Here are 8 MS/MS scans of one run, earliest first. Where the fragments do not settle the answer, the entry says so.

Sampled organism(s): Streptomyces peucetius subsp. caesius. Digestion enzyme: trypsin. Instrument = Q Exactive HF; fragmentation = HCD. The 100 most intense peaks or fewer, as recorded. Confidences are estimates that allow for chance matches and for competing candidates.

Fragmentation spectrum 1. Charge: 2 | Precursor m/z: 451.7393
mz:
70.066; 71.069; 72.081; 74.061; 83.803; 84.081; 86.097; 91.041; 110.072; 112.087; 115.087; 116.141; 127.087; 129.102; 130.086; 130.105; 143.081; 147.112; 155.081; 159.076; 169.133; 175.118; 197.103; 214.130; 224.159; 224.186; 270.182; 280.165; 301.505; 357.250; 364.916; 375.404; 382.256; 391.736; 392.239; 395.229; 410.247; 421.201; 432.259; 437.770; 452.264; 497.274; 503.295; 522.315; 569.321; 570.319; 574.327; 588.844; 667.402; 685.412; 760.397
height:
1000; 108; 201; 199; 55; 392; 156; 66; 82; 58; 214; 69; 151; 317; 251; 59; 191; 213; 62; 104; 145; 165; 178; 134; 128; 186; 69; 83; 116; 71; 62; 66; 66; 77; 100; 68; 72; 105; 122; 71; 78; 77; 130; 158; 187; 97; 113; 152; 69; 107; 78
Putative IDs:
1) AAADAAASVR - 0.90
Fragment matches: 72.081 is V immonium | 112.087 is R-NH3 immonium | 115.087 is a2 | 143.081 is b2 | 175.118 is y1 | 432.259 is y4 | 503.295 is y5 | 574.327 is y6 | 760.397 is y8

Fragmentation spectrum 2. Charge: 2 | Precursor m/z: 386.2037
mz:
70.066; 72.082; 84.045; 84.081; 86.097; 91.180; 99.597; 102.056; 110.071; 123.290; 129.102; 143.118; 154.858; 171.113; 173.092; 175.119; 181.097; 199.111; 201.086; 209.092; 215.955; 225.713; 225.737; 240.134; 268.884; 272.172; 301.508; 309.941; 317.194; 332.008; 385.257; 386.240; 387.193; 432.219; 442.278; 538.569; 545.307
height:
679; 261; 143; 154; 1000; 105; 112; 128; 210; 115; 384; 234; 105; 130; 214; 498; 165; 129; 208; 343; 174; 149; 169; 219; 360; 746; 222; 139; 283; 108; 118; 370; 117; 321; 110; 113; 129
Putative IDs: unassigned

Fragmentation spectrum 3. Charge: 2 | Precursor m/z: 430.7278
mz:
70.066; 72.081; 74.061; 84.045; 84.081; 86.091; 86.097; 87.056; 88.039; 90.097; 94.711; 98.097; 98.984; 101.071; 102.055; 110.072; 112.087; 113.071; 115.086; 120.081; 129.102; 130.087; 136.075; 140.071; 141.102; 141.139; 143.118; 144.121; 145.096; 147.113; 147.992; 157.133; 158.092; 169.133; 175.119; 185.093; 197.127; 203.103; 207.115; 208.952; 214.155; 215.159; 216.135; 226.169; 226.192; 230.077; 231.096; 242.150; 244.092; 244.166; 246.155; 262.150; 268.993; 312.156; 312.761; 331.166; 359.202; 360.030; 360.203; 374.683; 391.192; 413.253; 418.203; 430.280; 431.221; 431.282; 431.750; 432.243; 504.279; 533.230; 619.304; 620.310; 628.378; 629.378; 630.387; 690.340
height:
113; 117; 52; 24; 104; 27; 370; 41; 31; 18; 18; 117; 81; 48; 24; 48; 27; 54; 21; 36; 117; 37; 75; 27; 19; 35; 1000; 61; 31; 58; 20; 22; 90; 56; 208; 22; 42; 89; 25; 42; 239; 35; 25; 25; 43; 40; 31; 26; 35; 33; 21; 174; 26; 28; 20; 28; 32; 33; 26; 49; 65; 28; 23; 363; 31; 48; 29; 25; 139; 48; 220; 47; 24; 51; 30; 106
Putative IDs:
1) ALGDEISR - 0.45
Fragment matches: 84.045 is E-H2O immonium | 86.097 is L/I immonium | 88.039 is D immonium | 102.055 is E immonium | 112.087 is R-NH3 immonium | 157.133 is a2 | 158.092 is y1-NH3 | 175.119 is y1 | 214.155 is a3 | 215.159 is a3 isotope | 242.150 is b3 | 262.150 is y2 | 504.279 is y4 | 619.304 is y5 | 620.310 is y5 isotope

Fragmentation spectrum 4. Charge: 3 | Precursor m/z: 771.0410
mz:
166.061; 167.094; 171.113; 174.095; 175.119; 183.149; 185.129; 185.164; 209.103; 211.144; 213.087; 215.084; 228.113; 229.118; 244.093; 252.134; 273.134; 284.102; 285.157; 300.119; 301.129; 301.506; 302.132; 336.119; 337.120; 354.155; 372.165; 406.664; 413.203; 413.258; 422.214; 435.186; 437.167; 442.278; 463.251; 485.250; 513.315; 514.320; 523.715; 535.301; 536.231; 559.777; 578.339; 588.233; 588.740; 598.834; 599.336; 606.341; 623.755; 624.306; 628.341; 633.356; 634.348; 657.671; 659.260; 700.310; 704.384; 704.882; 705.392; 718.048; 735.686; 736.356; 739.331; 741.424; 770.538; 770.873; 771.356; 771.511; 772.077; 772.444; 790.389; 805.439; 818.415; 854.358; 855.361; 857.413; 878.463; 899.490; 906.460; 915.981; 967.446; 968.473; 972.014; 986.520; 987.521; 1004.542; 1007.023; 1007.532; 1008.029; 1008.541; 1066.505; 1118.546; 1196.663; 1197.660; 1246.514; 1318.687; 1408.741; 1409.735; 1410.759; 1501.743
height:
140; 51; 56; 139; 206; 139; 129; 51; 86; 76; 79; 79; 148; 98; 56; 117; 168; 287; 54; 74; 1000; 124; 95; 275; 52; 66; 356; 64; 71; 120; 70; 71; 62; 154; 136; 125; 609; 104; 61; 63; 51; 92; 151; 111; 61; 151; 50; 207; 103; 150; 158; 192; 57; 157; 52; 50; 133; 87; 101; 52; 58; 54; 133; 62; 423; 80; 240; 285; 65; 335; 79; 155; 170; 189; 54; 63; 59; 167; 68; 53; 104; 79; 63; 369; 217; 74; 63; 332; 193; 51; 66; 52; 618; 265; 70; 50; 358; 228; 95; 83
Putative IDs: not identified

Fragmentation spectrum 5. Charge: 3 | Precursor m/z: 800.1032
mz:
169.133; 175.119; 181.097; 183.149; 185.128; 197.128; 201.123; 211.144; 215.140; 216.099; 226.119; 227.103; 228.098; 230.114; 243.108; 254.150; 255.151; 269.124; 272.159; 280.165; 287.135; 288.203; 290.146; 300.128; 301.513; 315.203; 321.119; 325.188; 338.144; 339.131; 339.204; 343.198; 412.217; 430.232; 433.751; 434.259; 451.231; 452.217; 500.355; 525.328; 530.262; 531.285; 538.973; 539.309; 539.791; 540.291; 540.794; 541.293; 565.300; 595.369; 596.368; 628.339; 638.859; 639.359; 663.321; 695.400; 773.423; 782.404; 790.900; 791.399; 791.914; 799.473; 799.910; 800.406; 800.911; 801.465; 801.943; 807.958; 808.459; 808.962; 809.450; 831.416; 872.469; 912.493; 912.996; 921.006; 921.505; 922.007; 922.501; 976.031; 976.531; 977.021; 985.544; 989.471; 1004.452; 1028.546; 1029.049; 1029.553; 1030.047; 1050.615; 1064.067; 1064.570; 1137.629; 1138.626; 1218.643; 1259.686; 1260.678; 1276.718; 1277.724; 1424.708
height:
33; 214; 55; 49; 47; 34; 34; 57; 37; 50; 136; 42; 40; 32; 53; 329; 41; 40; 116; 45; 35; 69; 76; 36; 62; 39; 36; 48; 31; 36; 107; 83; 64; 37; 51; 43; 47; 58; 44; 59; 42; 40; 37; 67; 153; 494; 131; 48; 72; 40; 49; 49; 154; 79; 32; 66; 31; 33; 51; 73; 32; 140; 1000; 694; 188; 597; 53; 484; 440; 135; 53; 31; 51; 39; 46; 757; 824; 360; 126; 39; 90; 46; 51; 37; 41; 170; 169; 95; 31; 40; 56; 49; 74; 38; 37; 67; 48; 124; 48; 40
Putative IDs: unassigned

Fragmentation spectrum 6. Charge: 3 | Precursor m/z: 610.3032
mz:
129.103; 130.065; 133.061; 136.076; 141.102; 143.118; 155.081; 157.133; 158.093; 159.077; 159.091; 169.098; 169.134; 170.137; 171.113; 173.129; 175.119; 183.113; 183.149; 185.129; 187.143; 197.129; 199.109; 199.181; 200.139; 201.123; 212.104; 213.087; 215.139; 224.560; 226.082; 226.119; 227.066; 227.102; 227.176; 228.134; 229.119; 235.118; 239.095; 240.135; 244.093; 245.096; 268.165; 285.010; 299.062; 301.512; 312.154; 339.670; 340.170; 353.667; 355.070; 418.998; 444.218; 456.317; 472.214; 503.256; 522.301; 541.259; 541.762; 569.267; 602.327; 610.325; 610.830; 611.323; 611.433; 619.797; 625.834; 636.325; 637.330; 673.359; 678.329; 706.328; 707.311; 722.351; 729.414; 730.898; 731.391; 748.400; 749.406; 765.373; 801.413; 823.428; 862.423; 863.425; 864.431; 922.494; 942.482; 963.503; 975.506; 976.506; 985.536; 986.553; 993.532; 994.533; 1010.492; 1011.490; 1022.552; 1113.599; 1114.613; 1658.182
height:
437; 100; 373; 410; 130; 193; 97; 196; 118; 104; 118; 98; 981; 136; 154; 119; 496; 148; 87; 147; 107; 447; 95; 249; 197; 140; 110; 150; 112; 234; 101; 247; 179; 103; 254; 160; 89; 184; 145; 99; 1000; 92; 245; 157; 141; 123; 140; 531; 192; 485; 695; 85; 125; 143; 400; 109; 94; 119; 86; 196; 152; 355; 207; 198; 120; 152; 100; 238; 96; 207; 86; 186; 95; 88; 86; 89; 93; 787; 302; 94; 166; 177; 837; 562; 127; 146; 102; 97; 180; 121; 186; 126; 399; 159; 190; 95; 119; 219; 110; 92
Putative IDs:
1) REGEPHLFDPETVFR - 0.75
Fragment matches: 158.093 is y1-NH3 | 175.119 is y1 | 353.667 is b6++ | 444.218 is a4 | 472.214 is b4 | 522.301 is y4 | 541.259 is b9++ | 541.762 is b9++ isotope | 569.267 is b5 | 678.329 is a6 | 706.328 is b6 | 748.400 is y6 | 749.406 is y6 isotope | 1010.492 is y8 | 1011.490 is y8 isotope

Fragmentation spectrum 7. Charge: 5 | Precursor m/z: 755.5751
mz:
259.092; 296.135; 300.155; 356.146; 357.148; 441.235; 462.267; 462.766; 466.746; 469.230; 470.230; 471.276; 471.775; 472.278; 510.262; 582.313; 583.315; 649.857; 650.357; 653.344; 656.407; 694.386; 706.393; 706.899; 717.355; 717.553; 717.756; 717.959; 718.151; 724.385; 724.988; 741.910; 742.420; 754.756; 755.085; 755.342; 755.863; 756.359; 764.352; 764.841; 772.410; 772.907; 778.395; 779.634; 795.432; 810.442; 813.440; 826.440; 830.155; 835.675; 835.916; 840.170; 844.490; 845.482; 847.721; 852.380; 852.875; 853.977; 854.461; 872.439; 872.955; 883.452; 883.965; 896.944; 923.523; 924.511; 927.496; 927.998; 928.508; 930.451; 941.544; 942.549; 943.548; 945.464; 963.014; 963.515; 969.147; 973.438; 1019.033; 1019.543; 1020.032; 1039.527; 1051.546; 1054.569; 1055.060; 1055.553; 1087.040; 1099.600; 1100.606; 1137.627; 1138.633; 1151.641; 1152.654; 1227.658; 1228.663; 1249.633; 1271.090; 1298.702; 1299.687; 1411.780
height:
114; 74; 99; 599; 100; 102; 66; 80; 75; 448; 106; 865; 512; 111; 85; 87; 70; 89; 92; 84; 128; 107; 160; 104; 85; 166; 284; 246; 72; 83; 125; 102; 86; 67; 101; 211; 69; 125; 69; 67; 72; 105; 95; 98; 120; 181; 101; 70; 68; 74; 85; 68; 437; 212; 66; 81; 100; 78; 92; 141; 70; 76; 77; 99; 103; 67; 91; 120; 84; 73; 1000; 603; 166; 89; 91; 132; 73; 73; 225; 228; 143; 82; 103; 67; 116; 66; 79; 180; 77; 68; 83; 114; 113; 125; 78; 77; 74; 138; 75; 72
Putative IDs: unidentified

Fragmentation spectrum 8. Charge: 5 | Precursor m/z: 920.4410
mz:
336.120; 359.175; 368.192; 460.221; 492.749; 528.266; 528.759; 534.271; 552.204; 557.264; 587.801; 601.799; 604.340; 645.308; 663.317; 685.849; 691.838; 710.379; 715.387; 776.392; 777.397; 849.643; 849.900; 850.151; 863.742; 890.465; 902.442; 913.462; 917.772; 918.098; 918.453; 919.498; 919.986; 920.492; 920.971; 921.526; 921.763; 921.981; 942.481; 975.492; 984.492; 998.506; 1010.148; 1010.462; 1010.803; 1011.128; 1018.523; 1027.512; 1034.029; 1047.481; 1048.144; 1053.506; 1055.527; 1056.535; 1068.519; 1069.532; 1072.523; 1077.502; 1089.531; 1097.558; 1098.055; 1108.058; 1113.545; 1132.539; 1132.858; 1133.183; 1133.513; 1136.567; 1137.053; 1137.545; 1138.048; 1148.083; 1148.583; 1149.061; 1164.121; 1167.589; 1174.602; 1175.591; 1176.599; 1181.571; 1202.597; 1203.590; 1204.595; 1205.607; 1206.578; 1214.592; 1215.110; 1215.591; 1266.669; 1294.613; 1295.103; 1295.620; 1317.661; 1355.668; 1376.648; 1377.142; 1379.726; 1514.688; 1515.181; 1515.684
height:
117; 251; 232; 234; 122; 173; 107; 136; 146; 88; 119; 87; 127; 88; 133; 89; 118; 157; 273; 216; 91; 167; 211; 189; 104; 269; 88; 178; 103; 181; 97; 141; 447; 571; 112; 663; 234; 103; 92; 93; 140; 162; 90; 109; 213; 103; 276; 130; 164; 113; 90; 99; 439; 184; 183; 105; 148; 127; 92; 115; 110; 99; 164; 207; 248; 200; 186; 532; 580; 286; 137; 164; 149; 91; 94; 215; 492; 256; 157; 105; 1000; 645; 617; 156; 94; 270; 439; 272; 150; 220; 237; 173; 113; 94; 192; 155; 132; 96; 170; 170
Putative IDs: unknown